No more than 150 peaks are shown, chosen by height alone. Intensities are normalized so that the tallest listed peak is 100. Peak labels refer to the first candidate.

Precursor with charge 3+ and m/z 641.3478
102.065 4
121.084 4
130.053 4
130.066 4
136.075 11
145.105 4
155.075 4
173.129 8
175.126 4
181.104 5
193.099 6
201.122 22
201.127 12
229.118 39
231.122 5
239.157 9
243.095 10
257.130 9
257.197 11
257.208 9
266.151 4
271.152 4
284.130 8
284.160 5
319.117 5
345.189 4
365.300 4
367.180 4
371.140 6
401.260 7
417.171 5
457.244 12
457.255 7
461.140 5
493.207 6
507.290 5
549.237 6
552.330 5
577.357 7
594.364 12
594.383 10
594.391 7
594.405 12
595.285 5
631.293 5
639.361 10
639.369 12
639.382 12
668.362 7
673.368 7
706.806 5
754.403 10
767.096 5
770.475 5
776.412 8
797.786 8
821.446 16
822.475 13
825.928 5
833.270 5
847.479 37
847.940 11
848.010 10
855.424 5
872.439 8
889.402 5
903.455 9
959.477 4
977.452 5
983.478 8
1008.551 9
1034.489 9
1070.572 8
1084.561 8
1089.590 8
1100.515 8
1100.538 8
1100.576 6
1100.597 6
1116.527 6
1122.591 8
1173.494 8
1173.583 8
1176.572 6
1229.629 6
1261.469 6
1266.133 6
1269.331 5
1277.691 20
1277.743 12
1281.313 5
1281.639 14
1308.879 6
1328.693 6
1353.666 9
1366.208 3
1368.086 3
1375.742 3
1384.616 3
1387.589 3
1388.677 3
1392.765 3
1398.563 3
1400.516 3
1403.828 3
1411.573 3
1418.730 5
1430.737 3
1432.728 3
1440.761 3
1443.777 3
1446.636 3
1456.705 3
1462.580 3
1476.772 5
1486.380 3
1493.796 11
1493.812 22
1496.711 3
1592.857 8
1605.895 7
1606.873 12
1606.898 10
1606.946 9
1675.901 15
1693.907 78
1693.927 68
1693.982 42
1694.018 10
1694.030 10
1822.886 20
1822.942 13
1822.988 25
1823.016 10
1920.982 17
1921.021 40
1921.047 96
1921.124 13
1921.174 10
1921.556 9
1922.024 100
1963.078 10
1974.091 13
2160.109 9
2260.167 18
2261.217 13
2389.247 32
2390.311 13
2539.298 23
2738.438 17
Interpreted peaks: {"175.126": "y(1) +R", "594.364": "y(4) +KKY", "822.475": "y(6) +ID", "1008.551": "y(8) +AD", "1277.743": "y(10) +IR", "639.369": "y(10)(2+)", "1392.765": "y(11) +D", "1493.812": "y(12) +T", "1606.898": "y(13) +I", "1693.927": "y(14) +S", "847.479": "y(14)(2+)", "1822.988": "y(15) +E", "229.118": "b(2) +VE", "1100.576": "b(10)", "1328.693": "b(12) +ID", "577.357": "y(4)-NH3", "1375.742": "y(11)-NH3", "1476.772": "y(12)-NH3", "1675.901": "y(14)-H2O", "903.455": "y(15)-NH3(2+)", "201.122": "a(2)", "1922.024": "precursor", "136.075": "imm Y"}
Rank 1: VESITDIRADIDKKYR [0.99]
Formula: C83H140N24O28 | Calculated monoisotopic mass: 1921.0269 Da | Precursor mass error: -2.8 ppm | Backbone bonds with an ion: 10 of 15 | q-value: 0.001 | From protein: Lysosome-associated membrane glycoprotein 1 (LAMP1, P11279) | Order taken from the database: I7-R8, A9-D10, I11-D12, K13-Y15

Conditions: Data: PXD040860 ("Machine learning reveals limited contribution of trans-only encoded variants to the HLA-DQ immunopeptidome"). The sample under study is from Homo sapiens. Experimental condition: run type: fraction series; strain: IHW09093; material: HLA-homozygous B lymphoblastoid cells; medium: RPMI with 15% fetal bovine serum and sodium pyruvate; extract: HLA-DQ-bound peptides (SPVL3 antibody affinity eluate); fraction: RP-HPLC fraction 21. The peptides under study were measured in the absence of a protease digestion step. The instrument in this experiment was TripleTOF 5600.